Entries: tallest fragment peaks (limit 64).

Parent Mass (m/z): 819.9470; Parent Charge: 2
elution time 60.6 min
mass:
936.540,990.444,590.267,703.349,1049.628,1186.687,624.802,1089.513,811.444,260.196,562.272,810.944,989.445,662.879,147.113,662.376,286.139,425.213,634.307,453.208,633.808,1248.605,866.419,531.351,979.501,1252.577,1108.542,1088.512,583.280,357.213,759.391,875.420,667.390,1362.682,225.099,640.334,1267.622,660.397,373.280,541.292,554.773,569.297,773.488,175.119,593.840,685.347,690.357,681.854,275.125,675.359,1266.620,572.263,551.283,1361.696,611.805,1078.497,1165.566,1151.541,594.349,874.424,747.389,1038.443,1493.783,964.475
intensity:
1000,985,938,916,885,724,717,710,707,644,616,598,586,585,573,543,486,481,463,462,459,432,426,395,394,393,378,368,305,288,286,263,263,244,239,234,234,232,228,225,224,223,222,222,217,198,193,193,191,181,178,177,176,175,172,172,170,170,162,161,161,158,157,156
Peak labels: 147.113 -> y1 +K, 260.196 -> y2 +L, 373.280 -> y3 +L, 531.351 -> y5 +GT, 660.397 -> y6 +E, 773.488 -> y7 +L, 936.540 -> y8 +Y, 1049.628 -> y9 +I, 1186.687 -> y10 +H, 593.840 -> y10 2+, 662.376 -> y11 2+ +H, 453.208 -> b4, 590.267 -> b5 +H, 703.349 -> b6 +I, 866.419 -> b7 +Y, 979.501 -> b8 +L, 1108.542 -> b9 +E, 554.773 -> b9 2+, 1165.566 -> b10 +G, 583.280 -> b10 2+, 1266.620 -> b11 +T, 633.808 -> b11 2+, 690.357 -> b12 2+ +L, 572.263 -> b5-H2O, 685.347 -> b6-H2O, 1248.605 -> b11-H2O, 624.802 -> b11-H2O 2+, 1361.696 -> b12-H2O, 425.213 -> a4, 562.272 -> a5, 675.359 -> a6, 810.944 -> precursor-H2O 2+, 811.444 -> precursor-NH3 2+, 275.125 -> internal HH, 634.307 -> b11 2+ iso1, 662.879 -> y11 2+ iso1, 1267.622 -> b11 iso1
Possible sequences:
1. LSDHHIYLEGTLLK | firm
Elemental formula: C75H119N19O22; Precursor error: +1.1 ppm; Bond coverage: 11 of 13; From protein: Fructose-bisphosphate aldolase A (ALDOA, P04075); Location: 217-230; Stretches of unproven order: L1-D3

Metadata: Species sampled: Homo sapiens. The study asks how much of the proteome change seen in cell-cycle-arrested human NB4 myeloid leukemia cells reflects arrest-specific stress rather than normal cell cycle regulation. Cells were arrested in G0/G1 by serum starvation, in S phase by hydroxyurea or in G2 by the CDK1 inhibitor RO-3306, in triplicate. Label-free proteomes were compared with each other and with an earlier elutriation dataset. Experimental condition: strain: NB4; material: cells; medium: RPMI-1640; method: label-free nanoLC-MS/MS, Q Exactive, Top10 HCD. Peptide fragmentation: HCD.